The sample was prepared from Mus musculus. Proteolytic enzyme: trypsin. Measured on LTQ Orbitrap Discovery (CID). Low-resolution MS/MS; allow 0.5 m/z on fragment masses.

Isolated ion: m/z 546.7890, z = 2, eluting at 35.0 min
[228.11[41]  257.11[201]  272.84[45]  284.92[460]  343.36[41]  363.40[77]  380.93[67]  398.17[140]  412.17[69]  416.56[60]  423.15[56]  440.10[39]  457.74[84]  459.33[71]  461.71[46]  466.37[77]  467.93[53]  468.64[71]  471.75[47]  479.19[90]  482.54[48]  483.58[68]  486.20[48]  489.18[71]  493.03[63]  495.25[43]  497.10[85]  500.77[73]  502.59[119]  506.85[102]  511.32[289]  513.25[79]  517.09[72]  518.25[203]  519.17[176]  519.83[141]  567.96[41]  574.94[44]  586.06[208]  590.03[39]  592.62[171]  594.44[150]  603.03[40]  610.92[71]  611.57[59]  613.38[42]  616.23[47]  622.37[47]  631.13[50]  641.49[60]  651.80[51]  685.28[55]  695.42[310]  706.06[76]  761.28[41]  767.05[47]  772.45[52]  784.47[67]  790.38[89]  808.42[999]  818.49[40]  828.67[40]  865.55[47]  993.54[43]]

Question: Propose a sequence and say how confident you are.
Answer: [Carbamidomethyl]-NILTSSTGSR 0.85

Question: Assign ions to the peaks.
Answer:
257.11 a2
284.92 b2
398.17 b3
489.18 y5-H2O
586.06 b5
594.44 y6
695.42 y7
790.38 y8-H2O
808.42 y8

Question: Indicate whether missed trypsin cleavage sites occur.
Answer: There are none.

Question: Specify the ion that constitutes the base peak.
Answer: The ion y8 gives the peak at m/z 808.42; it corresponds to the last 8 residues (LTSSTGSR), charge 1+.

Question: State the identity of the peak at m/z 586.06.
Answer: The signal at m/z 586.06 corresponds to b5, namely the first 5 residues (NILTS), charge 1+.

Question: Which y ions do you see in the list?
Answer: y6, y7 and y8.